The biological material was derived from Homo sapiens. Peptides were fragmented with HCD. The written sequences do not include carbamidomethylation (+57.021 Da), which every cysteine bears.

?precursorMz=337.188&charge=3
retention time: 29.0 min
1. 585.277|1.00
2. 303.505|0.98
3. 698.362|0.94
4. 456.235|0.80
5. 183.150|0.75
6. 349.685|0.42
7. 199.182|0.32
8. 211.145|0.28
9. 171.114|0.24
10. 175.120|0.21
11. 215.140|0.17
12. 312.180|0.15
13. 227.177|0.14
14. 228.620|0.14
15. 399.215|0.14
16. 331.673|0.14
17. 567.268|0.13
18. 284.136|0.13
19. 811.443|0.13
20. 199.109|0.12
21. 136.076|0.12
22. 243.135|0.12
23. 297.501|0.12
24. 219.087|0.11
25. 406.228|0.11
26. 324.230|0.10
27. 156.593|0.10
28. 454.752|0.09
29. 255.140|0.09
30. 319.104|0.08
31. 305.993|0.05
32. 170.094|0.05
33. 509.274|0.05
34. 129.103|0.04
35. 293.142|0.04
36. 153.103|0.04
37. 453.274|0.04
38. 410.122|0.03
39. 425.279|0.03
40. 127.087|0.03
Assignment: TPILEGSHR 0.99
Elemental formula: C43H72N14O14
Monoisotopic mass: 1008.5352 Da
Explained intensity: 79%
Backbone bonds with an ion: 8 of 8
Organism: Homo sapiens
Order not fixed by the main ion series: none
Annotated peaks: 156.593 [y2(2+)], 171.114 [a2], 175.120 [y1], 183.150 [internal PI-CO], 199.109 [b2], 199.182 [internal IL-CO], 211.145 [internal PI], 215.140 [internal LE-CO], 227.177 [internal IL], 228.620 [y4(2+)], 243.135 [internal LE], 284.136 [y5-H2O(2+)], 293.142 [y5(2+)], 303.505 [y8(3+)], 312.180 [y2], 324.230 [internal PIL], 349.685 [y6(2+)], 399.215 [y3], 406.228 [y7(2+)], 425.279 [b4], 453.274 [internal PILE], 454.752 [y8(2+)], 456.235 [y4], 567.268 [y5-H2O], 585.277 [y5], 811.443 [y7]